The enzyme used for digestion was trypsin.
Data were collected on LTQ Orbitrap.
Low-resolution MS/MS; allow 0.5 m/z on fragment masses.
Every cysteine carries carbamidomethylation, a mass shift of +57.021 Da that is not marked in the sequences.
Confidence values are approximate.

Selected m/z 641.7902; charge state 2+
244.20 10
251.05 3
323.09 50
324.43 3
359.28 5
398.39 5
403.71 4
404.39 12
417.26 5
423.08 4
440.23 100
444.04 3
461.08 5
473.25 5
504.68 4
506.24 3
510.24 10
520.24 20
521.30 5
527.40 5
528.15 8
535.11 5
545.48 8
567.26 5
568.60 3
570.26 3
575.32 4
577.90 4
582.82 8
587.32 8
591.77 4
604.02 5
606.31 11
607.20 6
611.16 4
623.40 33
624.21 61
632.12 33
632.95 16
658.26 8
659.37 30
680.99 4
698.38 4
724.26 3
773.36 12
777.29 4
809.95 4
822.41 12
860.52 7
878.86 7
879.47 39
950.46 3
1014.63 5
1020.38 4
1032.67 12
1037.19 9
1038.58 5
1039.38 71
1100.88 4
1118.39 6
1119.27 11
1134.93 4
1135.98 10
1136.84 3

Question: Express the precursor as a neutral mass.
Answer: 1281.566 Da. Working: subtract the proton mass 1.00728 from the m/z, then multiply by 2.

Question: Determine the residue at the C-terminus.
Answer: It is lysine (K).

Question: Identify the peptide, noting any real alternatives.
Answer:
1. DQCGYGENLVK | 99%

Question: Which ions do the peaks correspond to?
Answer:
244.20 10 b2
251.05 3 ?
323.09 50 ?
324.43 3 ?
359.28 5 y3
398.39 5 ?
403.71 4 ?
404.39 12 b3
417.26 5 ?
423.08 4 ?
440.23 100 y8++
444.04 3 b4-NH3
461.08 5 b4
473.25 5 y4
504.68 4 ?
506.24 3 ?
510.24 10 ?
520.24 20 y9++
521.30 5 ?
527.40 5 ?
528.15 8 ?
535.11 5 ?
545.48 8 ?
567.26 5 ?
568.60 3 ?
570.26 3 ?
575.32 4 ?
577.90 4 ?
582.82 8 ?
587.32 8 ?
591.77 4 ?
604.02 5 ?
606.31 11 b5-H2O
607.20 6 ?
611.16 4 ?
623.40 33 ?
624.21 61 b5
632.12 33 ?
632.95 16 ?
658.26 8 ?
659.37 30 y6
680.99 4 ?
698.38 4 ?
724.26 3 ?
773.36 12 ?
777.29 4 ?
809.95 4 ?
822.41 12 y7
860.52 7 ?
878.86 7 ?
879.47 39 y8
950.46 3 ?
1014.63 5 ?
1020.38 4 b9-NH3
1032.67 12 ?
1037.19 9 b9
1038.58 5 ?
1039.38 71 y9
1100.88 4 ?
1118.39 6 b10-H2O
1119.27 11 b10-NH3
1134.93 4 ?
1135.98 10 ?
1136.84 3 ?

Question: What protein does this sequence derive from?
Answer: OSJNBa0081L15.4 protein (OsJ_15230, Q7XQF9), residues 560 to 570.

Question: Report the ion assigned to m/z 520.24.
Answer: The annotation at m/z 520.24 is y9++, which stands for the last 9 residues (CGYGENLVK), charge 2+.

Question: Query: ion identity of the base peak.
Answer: The signal at m/z 440.23 is annotated y8++: the last 8 residues (GYGENLVK), charge 2+.